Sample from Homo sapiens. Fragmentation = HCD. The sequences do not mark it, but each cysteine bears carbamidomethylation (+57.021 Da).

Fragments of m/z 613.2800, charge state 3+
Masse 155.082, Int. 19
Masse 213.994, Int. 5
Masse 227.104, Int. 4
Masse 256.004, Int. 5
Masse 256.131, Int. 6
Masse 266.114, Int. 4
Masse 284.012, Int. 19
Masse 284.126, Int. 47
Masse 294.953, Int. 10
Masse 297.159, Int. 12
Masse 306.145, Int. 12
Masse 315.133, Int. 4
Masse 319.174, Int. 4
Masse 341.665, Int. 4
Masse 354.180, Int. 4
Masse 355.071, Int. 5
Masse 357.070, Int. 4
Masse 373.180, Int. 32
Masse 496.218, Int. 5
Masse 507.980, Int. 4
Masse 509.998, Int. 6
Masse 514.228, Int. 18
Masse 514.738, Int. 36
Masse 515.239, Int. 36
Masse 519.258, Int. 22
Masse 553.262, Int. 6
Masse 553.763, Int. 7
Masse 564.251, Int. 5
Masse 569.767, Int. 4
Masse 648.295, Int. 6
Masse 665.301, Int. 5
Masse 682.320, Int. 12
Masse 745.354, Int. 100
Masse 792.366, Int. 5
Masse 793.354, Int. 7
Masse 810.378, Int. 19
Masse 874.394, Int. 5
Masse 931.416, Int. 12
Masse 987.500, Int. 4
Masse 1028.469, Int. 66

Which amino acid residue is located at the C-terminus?
R = arginine.

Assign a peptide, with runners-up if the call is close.
QAQEGPAQPGEPEAEGSR
Estimated probability: 90%
Other candidates: n/a

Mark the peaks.
155.082 is int(GP) | 227.104 is int(EP) | 266.114 is int(EGP-H2O) | 284.126 is int(EGP) | 297.159 is int(PAQ) | 315.133 is int(QEG) | 319.174 is y3 | 354.180 is int(GPAQ) | 373.180 is y7++ | 496.218 is b5-H2O | 514.228 is b5 | 514.738 is y10++ | 515.239 is y10++ iso1 | 519.258 is y5 | 569.767 is y11-H2O++ | 648.295 is y6 | 682.320 is b7 | 745.354 is y7 | 792.366 is b8-H2O | 793.354 is b8-NH3 | 810.378 is b8 | 874.394 is y8 | 931.416 is y9 | 1028.469 is y10

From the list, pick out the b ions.
b5, b7 and b8.

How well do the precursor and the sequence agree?
Theoretical m/z = 613.2819, thus error = -3.1 ppm.

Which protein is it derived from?
Ras and Rab interactor 1 (RIN1, Q13671), residues 762 to 779.

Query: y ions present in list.
y3, y5, y6, y7, y8, y9 and y10.